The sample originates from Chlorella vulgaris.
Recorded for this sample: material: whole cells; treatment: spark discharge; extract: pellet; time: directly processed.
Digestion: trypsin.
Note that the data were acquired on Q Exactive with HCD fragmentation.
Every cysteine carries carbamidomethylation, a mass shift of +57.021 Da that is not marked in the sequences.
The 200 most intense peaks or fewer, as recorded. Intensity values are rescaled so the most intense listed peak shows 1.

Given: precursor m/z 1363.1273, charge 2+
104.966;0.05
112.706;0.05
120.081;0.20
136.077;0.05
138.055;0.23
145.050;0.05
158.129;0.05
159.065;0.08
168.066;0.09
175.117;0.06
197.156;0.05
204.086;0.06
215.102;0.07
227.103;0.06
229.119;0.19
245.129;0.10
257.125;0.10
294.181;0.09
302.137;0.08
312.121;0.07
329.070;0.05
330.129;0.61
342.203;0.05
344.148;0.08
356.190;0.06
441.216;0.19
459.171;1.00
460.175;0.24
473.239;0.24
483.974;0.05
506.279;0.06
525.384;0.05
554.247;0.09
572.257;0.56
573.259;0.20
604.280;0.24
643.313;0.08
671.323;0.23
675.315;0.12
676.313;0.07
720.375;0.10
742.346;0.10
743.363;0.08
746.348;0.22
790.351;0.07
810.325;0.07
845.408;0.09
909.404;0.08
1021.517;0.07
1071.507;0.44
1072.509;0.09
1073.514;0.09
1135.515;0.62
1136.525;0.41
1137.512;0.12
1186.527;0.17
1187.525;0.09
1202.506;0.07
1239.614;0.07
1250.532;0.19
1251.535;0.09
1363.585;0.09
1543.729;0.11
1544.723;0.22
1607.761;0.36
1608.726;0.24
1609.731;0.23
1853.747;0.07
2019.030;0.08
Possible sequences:
  DDVEIVAFNDPFIDPEYAAYM(ox)FK [firm]
Modifications: oxidation on M21; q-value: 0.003; Source protein: Glyceraldehyde-3-phosphate dehydrogenase (D9Q98_008926, A0A9D4YTN3); Residues: 26-48; Organism: Chlorella vulgaris; Measured neutral mass: 2724.240 Da
Assigned peaks: 459.171 [b4] | 1135.515 [y9] | 330.129 [b3] | 572.257 [b5] | 1071.507 [y9-CH4SO] | 1136.525 [y9 13C] | 473.239 [int(DPFI)] | 460.175 [b4 13C] | 604.280 [y4] | 671.323 [b6] | 746.348 [y6] | 120.081 [immonium F] | 573.259 [b5 13C] | 229.119 [int(VE)] | 1250.532 [y10] | 441.216 [y3] | 675.315 [y5] | 245.129 [int(PF)] | 294.181 [y2] | 554.247 [b5-H2O] | 1072.509 [y9-CH4SO 13C] | 1251.535 [y10 13C] | 1073.514 [y9-CH4SO 13C2] | 302.137 [a3] | 676.313 [y5 13C] | 312.121 [b3-H2O] | 215.102 [int(DV)] | 227.103 [int(PE)] | 136.077 [immonium Y] | 342.203 [int(VEI)]